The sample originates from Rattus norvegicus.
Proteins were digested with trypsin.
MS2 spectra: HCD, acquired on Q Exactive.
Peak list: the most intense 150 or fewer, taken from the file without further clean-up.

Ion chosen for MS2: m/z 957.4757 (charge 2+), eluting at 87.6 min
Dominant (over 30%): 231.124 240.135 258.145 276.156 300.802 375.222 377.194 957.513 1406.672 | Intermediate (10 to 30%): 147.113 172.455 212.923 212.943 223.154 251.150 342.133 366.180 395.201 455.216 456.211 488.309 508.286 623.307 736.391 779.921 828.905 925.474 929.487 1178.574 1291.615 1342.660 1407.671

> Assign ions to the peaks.
- 147.11: y1+
- 276.16: y2+
- 375.22: y3+
- 488.31: y4+
- 1178.57: y9+
- 1291.62: y10+
- 1406.67: y11+
- 828.91: y13++
- 258.15: b2+
- 395.20: b3+
- 508.29: b4+
- 623.31: b5+
- 736.39: b6+
- 1342.66: y11-CH4SO+
- 240.14: b2-H2O+
- 377.19: b3-H2O+
- 925.47: precursor-CH4SO++
- 223.15: internal-HL-CO
- 251.15: internal-HL
- 1407.67: y11+ M+1

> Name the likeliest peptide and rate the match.
  EKHLDLENNWM[Oxidation]LVEK 0.99

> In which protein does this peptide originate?
Adenosine kinase (Adk, Q64640), residues 163 to 177.

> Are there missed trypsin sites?
Uncut after K2; total 1.

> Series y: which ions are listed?
y1, y2, y3, y4, y9, y10, y11 and y13.